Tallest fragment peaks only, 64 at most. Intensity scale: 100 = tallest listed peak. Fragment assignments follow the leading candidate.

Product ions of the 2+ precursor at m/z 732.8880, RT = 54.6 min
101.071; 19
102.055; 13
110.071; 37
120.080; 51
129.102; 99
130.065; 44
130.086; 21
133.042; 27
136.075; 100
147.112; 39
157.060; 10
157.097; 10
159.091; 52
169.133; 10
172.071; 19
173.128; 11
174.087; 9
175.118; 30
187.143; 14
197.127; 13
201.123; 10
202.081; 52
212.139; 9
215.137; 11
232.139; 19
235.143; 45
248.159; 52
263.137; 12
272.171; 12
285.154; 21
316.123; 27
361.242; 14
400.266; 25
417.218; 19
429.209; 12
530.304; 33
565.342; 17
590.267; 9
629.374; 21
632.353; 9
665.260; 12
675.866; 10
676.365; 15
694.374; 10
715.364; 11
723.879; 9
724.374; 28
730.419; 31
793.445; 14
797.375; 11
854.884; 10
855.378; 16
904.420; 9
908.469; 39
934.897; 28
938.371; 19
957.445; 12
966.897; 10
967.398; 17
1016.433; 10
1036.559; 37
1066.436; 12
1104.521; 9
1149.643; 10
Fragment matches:
147.112  y1
248.159  y2
361.242  y3
565.342  y5
694.374  y6
793.445  y7
908.469  y8
1036.559  y9
1149.643  y10
632.353  y11++
675.866  y12++
202.081  b2
316.123  b3
429.209  b4
957.445  b9
1104.521  b10
129.102  y1-H2O
130.086  y1-NH3
676.365  y6-H2O
174.087  a2
723.879  parent-H2O++
724.374  parent-NH3++
102.055  immonium E
120.080  immonium F
Candidate peptides:
#1 NSNLKDVEGFLTK: confident, 99%
Modified residues: none | Calculated mass: 1463.7620 Da | Share of listed intensity explained: 42% | Taxon: Homo sapiens | Observed mass: 1463.761 Da | Residues whose order the peaks leave open: none

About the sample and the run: Organism(s): Homo sapiens. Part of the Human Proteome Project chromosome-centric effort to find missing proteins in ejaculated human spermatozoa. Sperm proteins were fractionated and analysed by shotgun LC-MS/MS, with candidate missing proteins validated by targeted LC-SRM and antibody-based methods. Conditions of this sample: material: ejaculated spermatozoa. Digestion was done with trypsin. Fragmentation method: HCD.